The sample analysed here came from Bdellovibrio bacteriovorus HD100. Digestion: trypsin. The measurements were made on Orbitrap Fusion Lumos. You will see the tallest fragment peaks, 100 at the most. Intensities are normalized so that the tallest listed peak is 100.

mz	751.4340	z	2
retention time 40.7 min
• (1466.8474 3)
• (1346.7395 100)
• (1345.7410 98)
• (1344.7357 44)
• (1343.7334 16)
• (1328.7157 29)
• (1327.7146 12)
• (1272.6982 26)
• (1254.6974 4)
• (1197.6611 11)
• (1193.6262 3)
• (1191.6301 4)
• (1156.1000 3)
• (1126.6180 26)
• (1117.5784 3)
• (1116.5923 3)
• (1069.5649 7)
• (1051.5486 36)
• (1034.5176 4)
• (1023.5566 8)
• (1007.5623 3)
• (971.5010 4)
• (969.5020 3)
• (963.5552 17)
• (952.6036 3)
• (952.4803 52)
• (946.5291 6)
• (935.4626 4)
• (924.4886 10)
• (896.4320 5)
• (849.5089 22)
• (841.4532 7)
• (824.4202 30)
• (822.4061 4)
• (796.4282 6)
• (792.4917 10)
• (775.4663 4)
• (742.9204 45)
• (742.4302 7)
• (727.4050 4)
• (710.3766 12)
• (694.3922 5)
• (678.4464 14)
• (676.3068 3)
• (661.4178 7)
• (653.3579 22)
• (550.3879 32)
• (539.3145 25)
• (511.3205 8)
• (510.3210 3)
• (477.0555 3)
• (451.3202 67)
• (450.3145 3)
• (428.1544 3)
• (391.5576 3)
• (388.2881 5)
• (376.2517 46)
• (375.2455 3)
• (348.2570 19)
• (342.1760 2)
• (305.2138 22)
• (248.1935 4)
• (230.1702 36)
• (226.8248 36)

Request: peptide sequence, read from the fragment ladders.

The precursor ion at m/z 751.4340 carries charge 2+, so its neutral mass is 1500.853 Da.

From the C-terminus, the y series, with water plus one proton (19.018) as its origin:
y1 451.3202: +432.3024 = K(+304.21)
y2 550.3879: +99.0677 = V
y3 678.4464: +128.0585 = Q
y4 792.4917: +114.0453 = N
y5 849.5089: +57.0172 = G
y6 963.5552: +114.0463 = N
y7 1126.6180: +163.0628 = Y
What is left from the last y ion to MH+: 375.24 = A with the terminal +304.21

b-ion ladder, read starting at the N-terminus, from a single proton (1.007):
b1 376.2517: +375.2444 = A with the terminal +304.21
b2 539.3145: +163.0628 = Y
b3 653.3579: +114.0434 = N
b4 710.3766: +57.0187 = G
b5 824.4202: +114.0436 = N
b6 952.4803: +128.0601 = Q
b7 1051.5486: +99.0683 = V
Mass difference, last b ion to MH+ minus H2O: 432.30 = K(+304.21)

The sequence assigned to this spectrum is (tmtpro)-AYNGNQVK(tmtpro), and its computed mass is 1500.855 Da.

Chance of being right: 0.99
Explained peaks:
451.3202 y1
952.4803 b6
376.2517 b1
742.9204 precursor-NH3^2
1051.5486 b7
550.3879 y2
824.4202 b5
1126.6180 y7
539.3145 b2
653.3579 b3
849.5089 y5
305.2138 cleaved tag
348.2570 a1
963.5552 y6
678.4464 y3
710.3766 b4
792.4917 y4
924.4886 a6
511.3205 a2
1023.5566 a7
742.4302 precursor-H2O^2
661.4178 y3-NH3
946.5291 y6-NH3
796.4282 a5
775.4663 y4-NH3
935.4626 b6-NH3
1034.5176 b7-NH3
342.1760 internal-NQV